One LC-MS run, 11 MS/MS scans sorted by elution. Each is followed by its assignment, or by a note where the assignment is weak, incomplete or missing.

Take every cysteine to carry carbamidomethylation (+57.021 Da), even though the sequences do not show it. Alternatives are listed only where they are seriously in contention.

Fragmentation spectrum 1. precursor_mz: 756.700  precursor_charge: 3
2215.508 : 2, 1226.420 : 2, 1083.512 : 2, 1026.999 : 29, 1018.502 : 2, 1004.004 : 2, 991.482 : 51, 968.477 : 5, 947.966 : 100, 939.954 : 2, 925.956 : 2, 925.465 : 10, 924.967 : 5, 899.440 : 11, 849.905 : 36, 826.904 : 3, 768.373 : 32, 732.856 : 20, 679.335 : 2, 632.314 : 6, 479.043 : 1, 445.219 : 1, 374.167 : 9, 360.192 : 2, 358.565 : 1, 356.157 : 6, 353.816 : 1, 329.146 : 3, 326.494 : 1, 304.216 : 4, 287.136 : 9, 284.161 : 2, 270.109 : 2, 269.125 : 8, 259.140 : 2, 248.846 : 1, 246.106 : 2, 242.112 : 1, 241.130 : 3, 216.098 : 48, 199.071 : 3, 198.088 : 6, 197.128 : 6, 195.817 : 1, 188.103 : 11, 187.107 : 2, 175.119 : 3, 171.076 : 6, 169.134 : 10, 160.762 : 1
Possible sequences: {"NTASPVYAGSTAESLRGTSAGS(+27.99)R": "5%", "NTASPVYAGS(+27.99)TAESLRGTSAGSR": "5%", "NTASPVYAGSTAESLRGTS(+27.99)AGSR": "5%", "NTASPVYAGSTAES(+27.99)LRGTSAGSR": "5%"}
The peaks do not settle the modification site.
Ion assignments (top candidate): 175.119 y1+; 732.856 y15++; 768.373 y16++; 849.905 y17++; 899.440 y18++; 947.966 y19++; 991.482 y20++; 1026.999 y21++; 216.098 b2+; 287.136 b3+; 374.167 b4+; 925.956 b19++; 198.088 b2-H2O+; 199.071 b2-NH3+; 269.125 b3-H2O+; 270.109 b3-NH3+; 356.157 b4-H2O+; 188.103 a2+; 259.140 a3+; 169.134 internal-PV-CO; 197.128 internal-PV; 246.106 internal-GST; 284.161 internal-SPV; 360.192 internal-PVY

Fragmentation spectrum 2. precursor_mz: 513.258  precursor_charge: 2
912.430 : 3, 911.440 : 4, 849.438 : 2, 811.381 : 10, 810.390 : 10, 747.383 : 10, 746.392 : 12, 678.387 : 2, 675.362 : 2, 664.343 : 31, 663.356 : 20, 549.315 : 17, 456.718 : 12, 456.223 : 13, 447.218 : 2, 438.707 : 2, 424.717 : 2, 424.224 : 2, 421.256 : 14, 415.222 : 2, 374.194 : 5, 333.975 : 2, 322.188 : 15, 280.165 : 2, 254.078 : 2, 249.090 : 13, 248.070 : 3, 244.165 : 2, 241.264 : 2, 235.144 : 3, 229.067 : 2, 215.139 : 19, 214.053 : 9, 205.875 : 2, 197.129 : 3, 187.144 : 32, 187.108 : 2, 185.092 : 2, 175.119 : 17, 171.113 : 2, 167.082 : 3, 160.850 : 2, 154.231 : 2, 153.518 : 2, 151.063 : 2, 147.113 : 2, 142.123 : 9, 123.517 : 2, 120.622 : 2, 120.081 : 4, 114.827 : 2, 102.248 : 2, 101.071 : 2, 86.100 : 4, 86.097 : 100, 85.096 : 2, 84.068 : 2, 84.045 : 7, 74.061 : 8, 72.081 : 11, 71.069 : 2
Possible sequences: {"ITM(+15.99)N(+0.98)QVFR": "98%"}
PTMs: oxidation on M3 and deamidation on N4 | Bond coverage: 7 of 7 | Species: Synechocystis sp. | Stretches of unproven order: none
Ion assignments: 175.119 y1+; 322.188 y2+; 421.256 y3+; 549.315 y4+; 664.343 y5+; 811.381 y6+; 912.430 y7+; 456.718 y7++; 215.139 b2+; 747.383 y6-CH4SO+; 424.717 y7-CH4SO++; 197.129 b2-H2O+; 187.144 a2+; 249.090 internal-TM(+15.99); 72.081 immonium V; 74.061 immonium T; 84.045 immonium Q-NH3; 86.097 immonium L/I; 101.071 immonium Q; 120.081 immonium F

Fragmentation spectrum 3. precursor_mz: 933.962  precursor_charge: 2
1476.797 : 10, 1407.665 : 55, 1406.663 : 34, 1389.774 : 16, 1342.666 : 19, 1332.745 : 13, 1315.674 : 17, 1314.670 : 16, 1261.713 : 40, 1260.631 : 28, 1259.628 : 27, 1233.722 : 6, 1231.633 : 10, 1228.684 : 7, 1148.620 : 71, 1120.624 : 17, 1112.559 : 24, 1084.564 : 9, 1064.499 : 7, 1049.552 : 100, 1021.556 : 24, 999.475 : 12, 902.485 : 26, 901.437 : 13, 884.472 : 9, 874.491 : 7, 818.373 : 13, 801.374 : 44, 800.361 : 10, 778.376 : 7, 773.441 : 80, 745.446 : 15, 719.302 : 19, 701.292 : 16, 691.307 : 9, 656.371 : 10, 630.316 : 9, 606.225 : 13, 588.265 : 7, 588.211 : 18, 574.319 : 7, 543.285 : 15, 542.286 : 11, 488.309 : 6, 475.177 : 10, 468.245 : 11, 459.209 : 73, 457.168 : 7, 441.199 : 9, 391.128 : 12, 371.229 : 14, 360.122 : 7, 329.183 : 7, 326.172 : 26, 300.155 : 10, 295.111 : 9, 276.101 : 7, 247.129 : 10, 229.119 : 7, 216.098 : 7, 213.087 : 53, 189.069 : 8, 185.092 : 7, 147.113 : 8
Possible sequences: {"MGSDSGALVFEPSTVT(+27.99)IK": "85%"}
PTMs: formylation on T16 | Bond coverage: 12 of 17 | Species: Synechocystis sp. | Stretches of unproven order: M1-G2, P12-T14, V15-I17
Ion assignments: 147.113 y1+; 488.309 y4+; 773.441 y7+; 902.485 y8+; 1049.552 y9+; 1148.620 y10+; 1261.713 y11+; 1332.745 y12+; 1389.774 y13+; 1476.797 y14+; 189.069 b2+; 276.101 b3+; 391.128 b4+; 606.225 b7+; 719.302 b8+; 818.373 b9+; 371.229 y3-H2O+; 884.472 y8-H2O+; 588.211 b7-H2O+; 701.292 b8-H2O+; 800.361 b9-H2O+; 691.307 a8+; 185.092 internal-PS; 216.098 internal-SGA; 229.119 internal-VT(+27.99); 329.183 internal-SGAL

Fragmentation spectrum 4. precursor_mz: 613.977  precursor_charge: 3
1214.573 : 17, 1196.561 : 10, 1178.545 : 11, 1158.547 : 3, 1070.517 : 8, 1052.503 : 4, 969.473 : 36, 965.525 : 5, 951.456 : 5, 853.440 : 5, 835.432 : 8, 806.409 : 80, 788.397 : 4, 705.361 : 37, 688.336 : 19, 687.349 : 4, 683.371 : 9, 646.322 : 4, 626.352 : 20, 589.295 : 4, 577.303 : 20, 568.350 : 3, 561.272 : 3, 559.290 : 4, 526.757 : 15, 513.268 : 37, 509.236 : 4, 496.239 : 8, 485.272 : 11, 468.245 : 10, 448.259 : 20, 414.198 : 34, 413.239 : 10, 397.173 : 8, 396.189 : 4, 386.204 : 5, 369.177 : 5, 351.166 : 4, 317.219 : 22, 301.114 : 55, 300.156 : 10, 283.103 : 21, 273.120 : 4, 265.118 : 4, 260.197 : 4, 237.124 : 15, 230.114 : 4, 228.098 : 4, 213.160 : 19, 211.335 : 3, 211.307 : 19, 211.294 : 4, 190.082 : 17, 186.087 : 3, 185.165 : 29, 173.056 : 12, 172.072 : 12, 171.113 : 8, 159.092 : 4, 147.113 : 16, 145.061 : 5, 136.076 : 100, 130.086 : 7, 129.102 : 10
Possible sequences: {"N(+0.98)GQIVIGSTYTQEMGLK": "95%"}
PTMs: deamidation on N1 | Bond coverage: 15 of 16 | Species: Synechocystis sp. | Stretches of unproven order: N1-G2
Ion assignments: 147.113 y1+; 260.197 y2+; 317.219 y3+; 448.259 y4+; 577.303 y5+; 705.361 y6+; 806.409 y7+; 969.473 y8+; 1070.517 y9+; 1214.573 y11+; 173.056 b2+; 301.114 b3+; 414.198 b4+; 513.268 b5+; 626.352 b6+; 683.371 b7+; 129.102 y1-H2O+; 130.086 y1-NH3+; 559.290 y5-H2O+; 687.349 y6-H2O+; 688.336 y6-NH3+; 788.397 y7-H2O+; 951.456 y8-H2O+; 1052.503 y9-H2O+; 526.757 y9-H2O++; 1196.561 y11-H2O+; 283.103 b3-H2O+; 396.189 b4-H2O+; 397.173 b4-NH3+; 496.239 b5-NH3+; 853.440 b9-H2O+; 145.061 a2+; 273.120 a3+; 386.204 a4+; 485.272 a5+; 171.113 internal-IG; 185.165 internal-IV-CO; 186.087 internal-GQ; 213.160 internal-IV; 230.114 internal-TQ; 237.124 internal-TY-CO; 265.118 internal-TY; 136.076 immonium Y

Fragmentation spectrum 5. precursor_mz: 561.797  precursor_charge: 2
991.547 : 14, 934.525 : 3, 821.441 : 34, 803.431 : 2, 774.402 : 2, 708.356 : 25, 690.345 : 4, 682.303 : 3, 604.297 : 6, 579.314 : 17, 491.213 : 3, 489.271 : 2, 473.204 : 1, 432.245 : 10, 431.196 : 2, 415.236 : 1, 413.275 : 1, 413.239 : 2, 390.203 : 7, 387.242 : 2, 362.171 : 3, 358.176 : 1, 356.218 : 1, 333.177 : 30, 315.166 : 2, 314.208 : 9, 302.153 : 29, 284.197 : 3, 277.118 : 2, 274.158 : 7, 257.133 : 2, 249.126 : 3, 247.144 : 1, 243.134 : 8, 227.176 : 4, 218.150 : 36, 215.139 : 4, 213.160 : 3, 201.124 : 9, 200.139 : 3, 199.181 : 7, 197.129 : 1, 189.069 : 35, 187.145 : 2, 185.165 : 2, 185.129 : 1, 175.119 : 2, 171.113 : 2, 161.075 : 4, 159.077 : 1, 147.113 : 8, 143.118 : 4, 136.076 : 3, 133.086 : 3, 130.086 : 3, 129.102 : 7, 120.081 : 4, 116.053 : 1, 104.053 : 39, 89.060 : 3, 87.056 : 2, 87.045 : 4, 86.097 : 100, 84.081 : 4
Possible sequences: {"MGILEFVN(+0.98)AK": "99%"}
PTMs: deamidation on N8 | Bond coverage: 9 of 9 | Species: Synechocystis sp. | Stretches of unproven order: none
Ion assignments: 147.113 y1+; 218.150 y2+; 333.177 y3+; 432.245 y4+; 579.314 y5+; 708.356 y6+; 821.441 y7+; 934.525 y8+; 991.547 y9+; 189.069 b2+; 302.153 b3+; 415.236 b4+; 129.102 y1-H2O+; 130.086 y1-NH3+; 200.139 y2-H2O+; 201.124 y2-NH3+; 315.166 y3-H2O+; 690.345 y6-H2O+; 803.431 y7-H2O+; 161.075 a2+; 274.158 a3+; 387.242 a4+; 143.118 internal-GI-CO; 171.113 internal-GI; 199.181 internal-IL-CO; 215.139 internal-LE-CO; 227.176 internal-IL; 243.134 internal-LE; 247.144 internal-FV; 277.118 internal-EF; 284.197 internal-GIL; 356.218 internal-ILE; 362.171 internal-FVN(+0.98); 390.203 internal-LEF; 413.239 internal-GILE; 489.271 internal-LEFV; 491.213 internal-EFVN(+0.98); 84.081 immonium K-NH3; 86.097 immonium L/I; 104.053 immonium M; 120.081 immonium F

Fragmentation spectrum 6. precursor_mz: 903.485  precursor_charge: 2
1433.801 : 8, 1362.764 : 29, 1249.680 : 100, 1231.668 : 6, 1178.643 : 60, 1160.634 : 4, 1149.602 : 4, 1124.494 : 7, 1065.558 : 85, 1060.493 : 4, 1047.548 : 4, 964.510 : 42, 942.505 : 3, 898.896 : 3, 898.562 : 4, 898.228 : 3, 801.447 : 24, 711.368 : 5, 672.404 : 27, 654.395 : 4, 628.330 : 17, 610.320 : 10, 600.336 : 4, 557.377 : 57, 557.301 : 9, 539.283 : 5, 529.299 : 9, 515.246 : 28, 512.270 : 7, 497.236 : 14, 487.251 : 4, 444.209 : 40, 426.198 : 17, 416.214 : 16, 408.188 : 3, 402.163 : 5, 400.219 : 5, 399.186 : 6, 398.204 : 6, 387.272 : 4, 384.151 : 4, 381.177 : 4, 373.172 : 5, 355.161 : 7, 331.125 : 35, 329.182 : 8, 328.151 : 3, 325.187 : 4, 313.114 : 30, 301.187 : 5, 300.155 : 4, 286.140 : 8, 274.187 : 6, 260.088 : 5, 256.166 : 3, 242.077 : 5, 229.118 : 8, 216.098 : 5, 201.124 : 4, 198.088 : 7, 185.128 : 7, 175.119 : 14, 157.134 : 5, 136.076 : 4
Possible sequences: {"IDGSAIALTYEN(+0.98)GLLVR": "99%"}
PTMs: deamidation on N12 | Bond coverage: 14 of 16 | Species: Synechocystis sp. | Stretches of unproven order: I1-D2, G13-L14
Ion assignments: 175.119 y1+; 274.187 y2+; 387.272 y3+; 557.377 y5+; 672.404 y6+; 801.447 y7+; 964.510 y8+; 1065.558 y9+; 1178.643 y10+; 1249.680 y11+; 1362.764 y12+; 1433.801 y13+; 229.118 b2+; 286.140 b3+; 373.172 b4+; 444.209 b5+; 628.330 b7+; 1047.548 y9-H2O+; 1160.634 y10-H2O+; 1231.668 y11-H2O+; 355.161 b4-H2O+; 426.198 b5-H2O+; 539.283 b6-H2O+; 610.320 b7-H2O+; 201.124 a2+; 416.214 a5+; 600.336 a7+; 157.134 internal-AI-CO; 185.128 internal-AI; 198.088 internal-GSA-H2O; 216.098 internal-GSA; 242.077 internal-DGS-H2O; 256.166 internal-AIA; 260.088 internal-DGS; 329.182 internal-GSAI; 331.125 internal-DGSA; 136.076 immonium Y

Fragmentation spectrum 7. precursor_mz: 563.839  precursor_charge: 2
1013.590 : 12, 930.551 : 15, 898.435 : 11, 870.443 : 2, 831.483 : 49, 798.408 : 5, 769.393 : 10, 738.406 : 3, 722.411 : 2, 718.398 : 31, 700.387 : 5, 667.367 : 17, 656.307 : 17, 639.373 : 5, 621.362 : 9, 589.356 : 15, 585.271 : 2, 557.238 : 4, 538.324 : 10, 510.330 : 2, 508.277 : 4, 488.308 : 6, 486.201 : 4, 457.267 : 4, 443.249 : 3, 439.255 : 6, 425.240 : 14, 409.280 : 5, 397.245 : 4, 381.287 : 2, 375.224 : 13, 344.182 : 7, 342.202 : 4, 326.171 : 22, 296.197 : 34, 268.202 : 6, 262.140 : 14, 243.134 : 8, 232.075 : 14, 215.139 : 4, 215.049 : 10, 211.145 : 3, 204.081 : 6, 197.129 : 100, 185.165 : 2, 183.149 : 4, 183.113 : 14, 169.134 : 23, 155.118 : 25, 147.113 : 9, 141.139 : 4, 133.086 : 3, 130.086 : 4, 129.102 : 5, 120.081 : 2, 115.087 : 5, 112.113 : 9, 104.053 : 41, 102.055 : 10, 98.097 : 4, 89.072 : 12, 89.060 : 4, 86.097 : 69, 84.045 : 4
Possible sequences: {"(+26.02)-IGVIETLLDK": "65%"}
Ion assignments: 147.113 y1+; 262.140 y2+; 375.224 y3+; 488.308 y4+; 589.356 y5+; 718.398 y6+; 831.483 y7+; 930.551 y8+; 197.129 b2+; 296.197 b3+; 409.280 b4+; 538.324 b5+; 639.373 b6+; 129.102 y1-H2O+; 130.086 y1-NH3+; 700.387 y6-H2O+; 457.267 y8-NH3++; 621.362 b6-H2O+; 112.113 a1+; 169.134 a2+; 268.202 a3+; 381.287 a4+; 510.330 a5+; 215.139 internal-TL; 243.134 internal-IE; 326.171 internal-IET-H2O; 342.202 internal-VIE; 344.182 internal-IET; 443.249 internal-VIET; 84.045 immonium E-H2O; 86.097 immonium L/I; 102.055 immonium E

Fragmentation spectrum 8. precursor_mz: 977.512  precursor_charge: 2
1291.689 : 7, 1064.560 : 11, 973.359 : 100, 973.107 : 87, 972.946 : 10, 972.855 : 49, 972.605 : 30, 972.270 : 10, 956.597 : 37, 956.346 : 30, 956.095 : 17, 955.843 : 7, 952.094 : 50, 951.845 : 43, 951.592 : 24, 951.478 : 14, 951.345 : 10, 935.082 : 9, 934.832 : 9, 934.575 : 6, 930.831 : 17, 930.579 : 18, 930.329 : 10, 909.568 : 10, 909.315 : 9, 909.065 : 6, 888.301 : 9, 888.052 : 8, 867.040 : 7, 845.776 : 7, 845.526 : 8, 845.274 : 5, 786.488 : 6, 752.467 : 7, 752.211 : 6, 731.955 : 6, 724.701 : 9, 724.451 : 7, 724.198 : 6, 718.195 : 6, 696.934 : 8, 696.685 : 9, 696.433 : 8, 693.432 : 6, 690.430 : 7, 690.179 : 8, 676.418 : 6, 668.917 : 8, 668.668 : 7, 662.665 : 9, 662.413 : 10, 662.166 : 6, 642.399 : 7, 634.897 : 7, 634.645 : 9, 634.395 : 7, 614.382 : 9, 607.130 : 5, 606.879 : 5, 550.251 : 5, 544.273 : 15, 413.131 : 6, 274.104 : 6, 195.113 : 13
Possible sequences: unassigned

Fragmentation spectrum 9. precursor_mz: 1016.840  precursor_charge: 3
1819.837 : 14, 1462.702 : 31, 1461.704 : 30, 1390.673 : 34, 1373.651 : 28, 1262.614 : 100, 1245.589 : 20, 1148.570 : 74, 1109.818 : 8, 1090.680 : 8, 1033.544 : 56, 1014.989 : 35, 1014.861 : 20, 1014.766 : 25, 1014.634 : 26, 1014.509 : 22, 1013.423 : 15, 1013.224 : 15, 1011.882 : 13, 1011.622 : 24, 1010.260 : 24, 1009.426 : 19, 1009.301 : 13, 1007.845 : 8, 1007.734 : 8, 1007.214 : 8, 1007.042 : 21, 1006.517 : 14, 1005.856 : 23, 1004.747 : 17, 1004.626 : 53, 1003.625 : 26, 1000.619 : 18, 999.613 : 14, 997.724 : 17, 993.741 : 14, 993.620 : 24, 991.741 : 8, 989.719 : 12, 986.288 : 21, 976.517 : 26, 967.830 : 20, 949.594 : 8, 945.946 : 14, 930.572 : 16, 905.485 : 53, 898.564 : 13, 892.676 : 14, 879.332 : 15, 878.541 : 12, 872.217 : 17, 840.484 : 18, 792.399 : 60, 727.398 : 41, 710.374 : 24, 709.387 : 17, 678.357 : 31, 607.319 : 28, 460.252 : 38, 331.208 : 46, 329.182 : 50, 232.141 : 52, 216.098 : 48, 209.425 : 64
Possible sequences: {"TNLLDGLITAFAN(+0.98)NQAQNN(+0.98)GALNAFEVGR": "50%", "TNLLDGLITAFANN(+0.98)QAQNN(+0.98)GALNAFEVGR": "40%", "TNLLDGLITAFANNQ(+0.98)AQNN(+0.98)GALNAFEVGR": "5%"}
The peaks do not settle the modification site.
Species: Synechocystis sp.
Ion assignments (top candidate): 232.141 y2+; 331.208 y3+; 460.252 y4+; 607.319 y5+; 678.357 y6+; 792.399 y7+; 905.485 y8+; 976.517 y9+; 1033.544 y10+; 1148.570 y11+; 1262.614 y12+; 1390.673 y13+; 1461.704 y14+; 216.098 b2+; 329.182 b3+; 727.398 b7+; 840.484 b8+; 1245.589 y12-NH3+; 1373.651 y13-NH3+; 709.387 b7-H2O+; 710.374 b7-NH3+; 1462.702 y14+ M+1

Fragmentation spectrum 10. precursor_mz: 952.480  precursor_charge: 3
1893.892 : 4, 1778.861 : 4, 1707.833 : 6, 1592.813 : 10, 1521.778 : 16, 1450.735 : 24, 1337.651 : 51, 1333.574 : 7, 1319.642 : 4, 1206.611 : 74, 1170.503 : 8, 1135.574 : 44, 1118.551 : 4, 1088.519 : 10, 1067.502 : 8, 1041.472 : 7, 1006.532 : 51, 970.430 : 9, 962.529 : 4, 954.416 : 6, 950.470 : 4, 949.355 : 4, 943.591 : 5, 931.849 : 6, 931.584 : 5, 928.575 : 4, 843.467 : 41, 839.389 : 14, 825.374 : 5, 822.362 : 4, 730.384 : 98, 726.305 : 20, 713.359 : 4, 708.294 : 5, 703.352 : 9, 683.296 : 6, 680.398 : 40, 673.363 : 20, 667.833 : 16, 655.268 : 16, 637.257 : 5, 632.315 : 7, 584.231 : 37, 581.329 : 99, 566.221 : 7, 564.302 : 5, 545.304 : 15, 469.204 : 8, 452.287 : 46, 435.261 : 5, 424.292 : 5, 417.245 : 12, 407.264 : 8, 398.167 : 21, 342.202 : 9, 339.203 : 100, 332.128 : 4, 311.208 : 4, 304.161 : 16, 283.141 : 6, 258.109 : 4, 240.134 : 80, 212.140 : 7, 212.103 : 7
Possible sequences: {"(+26.02)-VNVIEVPNADADAALMAEYIGQQLER": "90%"}
PTMs: an acetaldehyde adduct on the N-terminus | Bond coverage: 21 of 25 | Species: Synechocystis sp. | Stretches of unproven order: V1-N2, P7-A9, E25-R26
Ion assignments: 304.161 y2+; 417.245 y3+; 545.304 y4+; 673.363 y5+; 730.384 y6+; 843.467 y7+; 1006.532 y8+; 1135.574 y9+; 1206.611 y10+; 1337.651 y11+; 1450.735 y12+; 1521.778 y13+; 1592.813 y14+; 1707.833 y15+; 1778.861 y16+; 1893.892 y17+; 1088.519 y20++; 240.134 b2+; 339.203 b3+; 452.287 b4+; 581.329 b5+; 680.398 b6+; 962.529 b9+; 713.359 y6-NH3+; 1118.551 y9-NH3+; 1319.642 y11-H2O+; 435.261 b4-NH3+; 564.302 b5-NH3+; 212.140 a2+; 311.208 a3+; 424.292 a4+; 212.103 internal-PN; 258.109 internal-ADA; 283.141 internal-PNA; 332.128 internal-MAE; 342.202 internal-VIE; 398.167 internal-PNAD; 469.204 internal-PNADA; 584.231 internal-PNADAD

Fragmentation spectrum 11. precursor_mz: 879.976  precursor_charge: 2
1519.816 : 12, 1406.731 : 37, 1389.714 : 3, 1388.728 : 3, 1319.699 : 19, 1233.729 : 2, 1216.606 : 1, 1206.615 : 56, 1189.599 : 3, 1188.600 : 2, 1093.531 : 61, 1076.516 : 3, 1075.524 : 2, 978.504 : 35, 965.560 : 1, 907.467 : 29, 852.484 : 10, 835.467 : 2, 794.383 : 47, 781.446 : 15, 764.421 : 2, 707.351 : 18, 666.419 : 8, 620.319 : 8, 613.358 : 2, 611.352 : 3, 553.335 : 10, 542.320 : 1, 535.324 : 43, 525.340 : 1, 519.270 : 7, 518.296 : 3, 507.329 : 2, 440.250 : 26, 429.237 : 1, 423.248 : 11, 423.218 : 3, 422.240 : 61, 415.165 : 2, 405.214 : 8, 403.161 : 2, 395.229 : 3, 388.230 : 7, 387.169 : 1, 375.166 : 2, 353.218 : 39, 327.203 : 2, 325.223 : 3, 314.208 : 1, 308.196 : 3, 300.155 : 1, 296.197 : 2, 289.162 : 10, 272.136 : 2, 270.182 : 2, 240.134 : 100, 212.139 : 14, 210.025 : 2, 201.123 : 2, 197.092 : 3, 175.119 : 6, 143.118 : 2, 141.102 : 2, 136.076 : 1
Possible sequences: {"(+26.02)-VNISLLDALSSTMVNR": "90%"}
PTMs: an acetaldehyde adduct on the N-terminus | Bond coverage: 14 of 15 | Species: Synechocystis sp. | Stretches of unproven order: V1-N2
Ion assignments: 175.119 y1+; 289.162 y2+; 388.230 y3+; 519.270 y4+; 620.319 y5+; 707.351 y6+; 794.383 y7+; 907.467 y8+; 978.504 y9+; 1093.531 y10+; 1206.615 y11+; 1319.699 y12+; 1406.731 y13+; 1519.816 y14+; 240.134 b2+; 353.218 b3+; 440.250 b4+; 553.335 b5+; 666.419 b6+; 781.446 b7+; 852.484 b8+; 965.560 b9+; 272.136 y2-NH3+; 1075.524 y10-H2O+; 1188.600 y11-H2O+; 1189.599 y11-NH3+; 1388.728 y13-H2O+; 1389.714 y13-NH3+; 422.240 b4-H2O+; 535.324 b5-H2O+; 764.421 b7-NH3+; 212.139 a2+; 325.223 a3+; 525.340 a5+; 201.123 internal-IS; 296.197 internal-ISL-H2O; 300.155 internal-LDA; 314.208 internal-ISL; 429.237 internal-SLLD

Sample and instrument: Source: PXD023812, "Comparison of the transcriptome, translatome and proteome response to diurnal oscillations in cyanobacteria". The sample was sourced from Synechocystis sp. PCC 6803 substr. GT-I. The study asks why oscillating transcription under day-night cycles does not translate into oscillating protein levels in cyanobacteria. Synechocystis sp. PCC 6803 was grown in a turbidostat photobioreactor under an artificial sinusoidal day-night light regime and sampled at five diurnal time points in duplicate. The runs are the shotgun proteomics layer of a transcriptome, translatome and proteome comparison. Sample conditions: strain: PCC 6803 substrain GT-I; material: cells; medium: BG-11; setting: turbidostat photobioreactor, artificial day-night light regime, 7% CO2. Proteins were proteolysed with trypsin. Fragmentation was carried out by HCD, with Q Exactive HF as the instrument.